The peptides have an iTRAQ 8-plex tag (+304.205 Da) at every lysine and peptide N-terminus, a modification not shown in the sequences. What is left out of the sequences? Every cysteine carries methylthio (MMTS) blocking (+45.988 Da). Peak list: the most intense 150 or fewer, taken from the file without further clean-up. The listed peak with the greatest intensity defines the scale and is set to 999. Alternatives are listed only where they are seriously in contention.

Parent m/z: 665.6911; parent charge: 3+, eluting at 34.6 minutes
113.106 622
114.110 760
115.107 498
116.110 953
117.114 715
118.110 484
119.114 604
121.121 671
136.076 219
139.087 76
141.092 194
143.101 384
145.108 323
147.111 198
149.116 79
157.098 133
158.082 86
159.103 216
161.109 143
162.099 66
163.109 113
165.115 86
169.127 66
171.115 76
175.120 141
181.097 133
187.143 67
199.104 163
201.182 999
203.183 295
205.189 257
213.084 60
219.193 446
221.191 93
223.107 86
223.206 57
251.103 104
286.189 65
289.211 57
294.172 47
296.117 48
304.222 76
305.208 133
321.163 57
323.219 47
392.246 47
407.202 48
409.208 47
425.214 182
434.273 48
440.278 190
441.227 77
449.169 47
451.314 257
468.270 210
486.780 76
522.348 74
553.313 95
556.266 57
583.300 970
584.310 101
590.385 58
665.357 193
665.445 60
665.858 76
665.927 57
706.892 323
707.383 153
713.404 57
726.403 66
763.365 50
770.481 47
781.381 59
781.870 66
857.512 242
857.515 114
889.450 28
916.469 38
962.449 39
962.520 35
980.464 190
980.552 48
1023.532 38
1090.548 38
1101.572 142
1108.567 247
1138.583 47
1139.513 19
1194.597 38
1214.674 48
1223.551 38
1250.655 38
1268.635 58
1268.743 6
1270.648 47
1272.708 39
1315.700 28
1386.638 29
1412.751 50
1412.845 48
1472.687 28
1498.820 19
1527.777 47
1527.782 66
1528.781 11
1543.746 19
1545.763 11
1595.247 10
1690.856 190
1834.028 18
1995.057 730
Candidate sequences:
#1 YDPTIEDSYRK, probability 99%
Elemental formula: C75[13C]14H139N21[15N]2O28; Monoisotopic mass: 1994.0570 Da; Share of listed intensity explained: 50%; Backbone bonds with an ion: 9 of 10; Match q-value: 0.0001; Observed mass: 1994.051 Da
Annotated peaks:
  451.314 y1 +K
  770.481 y3 +YR
  857.515 y4 +S
  486.780 y5 2+ +D
  1101.572 y6 +E
  1214.674 y7 +I
  1315.700 y8 +T
  1412.751 y9 +P
  706.892 y9 2+
  1527.782 y10 +D
  468.270 b1 +Y
  583.300 b2 +D
  1023.532 b6
  590.385 y2-NH3
  440.278 a1
  1995.057 prec
  407.202 internal SYR
  136.076 imm(Y)
  113.106 reporter
  114.110 reporter
  115.107 reporter
  116.110 reporter
  117.114 reporter
  118.110 reporter
  119.114 reporter
  121.121 reporter
  1528.781 y10 isotope

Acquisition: Material from Homo sapiens was analysed. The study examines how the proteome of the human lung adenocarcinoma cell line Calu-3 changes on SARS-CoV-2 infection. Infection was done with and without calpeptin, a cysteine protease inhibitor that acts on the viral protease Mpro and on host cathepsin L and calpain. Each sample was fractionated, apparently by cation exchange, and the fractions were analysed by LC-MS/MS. Sample conditions: strain: Calu-3; material: cells. Enzyme: trypsin. Instrument: TripleTOF 5600.